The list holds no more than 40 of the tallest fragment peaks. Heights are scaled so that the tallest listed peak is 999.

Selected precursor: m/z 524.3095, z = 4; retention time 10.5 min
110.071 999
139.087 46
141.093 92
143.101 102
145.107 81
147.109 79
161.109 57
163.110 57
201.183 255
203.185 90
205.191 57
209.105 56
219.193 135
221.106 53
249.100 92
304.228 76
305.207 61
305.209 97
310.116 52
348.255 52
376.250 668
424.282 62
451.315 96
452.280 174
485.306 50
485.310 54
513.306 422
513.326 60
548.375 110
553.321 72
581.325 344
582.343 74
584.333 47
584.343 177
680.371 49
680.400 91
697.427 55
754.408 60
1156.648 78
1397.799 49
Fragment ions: 451.315 = y1 +K[iTRAQ8plex], 548.375 = y2 +P, 1156.648 = y6, 1397.799 = y8 +IQ, 376.250 = b1 +[iTRAQ8plex]-A, 513.306 = b2 +H, 584.343 = b3 +A, 697.427 = b4 +L, 348.255 = a1, 485.310 = a2, 110.071 = immonium H, 305.209 = tag ion
Possible identities:
1. [iTRAQ8plex]-AHALIQHEWRPK[iTRAQ8plex]	99%
Calculated monoisotopic mass: 2093.2108 Da; Precursor error: -0.9 ppm

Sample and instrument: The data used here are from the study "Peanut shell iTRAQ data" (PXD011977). The sample material stems from Arachis hypogaea. Recorded for this sample: run type: fraction series; material: shell; extract: high-pH reversed-phase peptide fraction; itraq channels: mixed treatment conditions. Enzyme: trypsin. Instrument: TripleTOF 5600.